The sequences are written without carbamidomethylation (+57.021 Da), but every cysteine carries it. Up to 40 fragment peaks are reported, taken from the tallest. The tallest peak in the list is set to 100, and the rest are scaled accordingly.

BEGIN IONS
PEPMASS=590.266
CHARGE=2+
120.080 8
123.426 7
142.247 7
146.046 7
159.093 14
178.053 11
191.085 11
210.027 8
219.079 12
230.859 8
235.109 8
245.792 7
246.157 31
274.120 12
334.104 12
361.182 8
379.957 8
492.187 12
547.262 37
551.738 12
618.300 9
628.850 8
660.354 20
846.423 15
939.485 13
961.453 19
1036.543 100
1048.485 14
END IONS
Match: MSDWIWDAR
Confidence: 99%
Close rivals: n/a
Modified residues: none
Calculated monoisotopic mass: 1178.5179 Da
Explained intensity: 44%
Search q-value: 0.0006
From protein: tRNA (34-2'-O)-methyltransferase regulator WDR6 (WDR6, Q9NNW5)
Location: 115-123
Taxon: Homo sapiens
Specificity: one end was not made by the enzyme
Order not shown by the fragments: A8-R9
Labelled peaks:
ion	m/z
W immonium	159.093
a2	191.085
b2	219.079
y2	246.157
b3	334.104
y3	361.182
y4	547.262
y5	660.354
y6	846.423
y7	961.453
y8	1048.485

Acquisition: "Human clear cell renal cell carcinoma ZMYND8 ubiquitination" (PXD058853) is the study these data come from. Species sampled: Homo sapiens. Recorded for this sample: strain: HEK293T; material: cell lysate immunoprecipitate; genotype: overexpression of tagged ZMYND8, ubiquitin and SPOP. The digestion used trypsin. The mass spectrometer used for acquisition was LTQ Orbitrap Elite. These are deconvoluted peaks, so an ion of higher charge, the precursor included, can appear at its 1+ m/z.